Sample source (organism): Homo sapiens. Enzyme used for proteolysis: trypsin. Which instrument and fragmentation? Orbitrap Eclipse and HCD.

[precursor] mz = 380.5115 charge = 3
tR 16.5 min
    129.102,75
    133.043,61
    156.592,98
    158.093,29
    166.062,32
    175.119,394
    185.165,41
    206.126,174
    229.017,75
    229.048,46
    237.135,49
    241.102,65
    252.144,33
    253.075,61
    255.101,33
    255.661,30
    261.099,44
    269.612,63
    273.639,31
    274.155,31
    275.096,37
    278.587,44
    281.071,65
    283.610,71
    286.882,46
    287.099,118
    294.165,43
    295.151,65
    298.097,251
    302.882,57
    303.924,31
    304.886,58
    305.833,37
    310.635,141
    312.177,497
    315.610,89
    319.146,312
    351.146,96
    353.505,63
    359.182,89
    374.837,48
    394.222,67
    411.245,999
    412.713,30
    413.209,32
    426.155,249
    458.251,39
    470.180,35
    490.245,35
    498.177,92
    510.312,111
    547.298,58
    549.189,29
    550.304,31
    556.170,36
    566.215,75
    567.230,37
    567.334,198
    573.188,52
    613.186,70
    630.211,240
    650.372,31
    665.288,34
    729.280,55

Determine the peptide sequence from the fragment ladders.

The precursor's neutral mass is 1138.513 Da, given m/z 380.5115 and charge 3+.

y series, C-terminal end first, starting from the mass of water plus a proton (19.018):
y1 175.119: +156.101 = R
y2 312.177: +137.058 = H
y3 411.245: +99.068 = V
y4 510.312: +99.067 = V
y5 567.334: +57.022 = G
Last y ion to MH+: 572.19 = a gap, left open

The b ions, taken from the N-terminus, build up from a proton (1.007):
b2 298.097: +297.090 = a gap that fits C(+57.02) + H (order open)
b3 426.155: +128.058 = Q
b4 573.188: +147.033 = M(+15.99)
b5 630.211: +57.023 = G
b6 729.280: +99.069 = V
From: last b ion; to: whole peptide (MH+ - H2O); difference: 392.23 = a gap, left open

From these steps alone: [297.090 Da]QM[Oxidation]GVVHR.

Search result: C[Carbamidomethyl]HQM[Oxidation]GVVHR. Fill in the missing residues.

Gap 297.090 -> C[Carbamidomethyl]H (297.090)
The whole peptide comes to 1138.512 Da, against 1138.513 measured.

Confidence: 0.99
Peak identities: 133.043 is a(1) | 156.592 is y(2) 2+ | 158.093 is y(1)-NH3 | 175.119 is y(1) | 206.126 is y(3) 2+ | 237.135 is internal VH | 255.661 is y(4) 2+ | 278.587 is b(4)-NH3 2+ | 287.099 is b(4) 2+ | 294.165 is y(2)-H2O | 295.151 is y(2)-NH3 | 298.097 is b(2) | 312.177 is y(2) | 315.610 is b(5) 2+ | 374.837 is precursor-NH3 3+ | 394.222 is y(3)-NH3 | 411.245 is y(3) | 413.209 is y(7)-NH3 2+ | 426.155 is b(3) | 458.251 is y(8)-CH4SO 2+ | 470.180 is internal HQM[Oxidation]G | 490.245 is y(8) 2+ | 510.312 is y(4) | 550.304 is y(5)-NH3 | 566.215 is b(5)-CH4SO | 567.334 is y(5) | 573.188 is b(4) | 613.186 is b(5)-NH3 | 630.211 is b(5) | 650.372 is y(6)-CH4SO | 729.280 is b(6)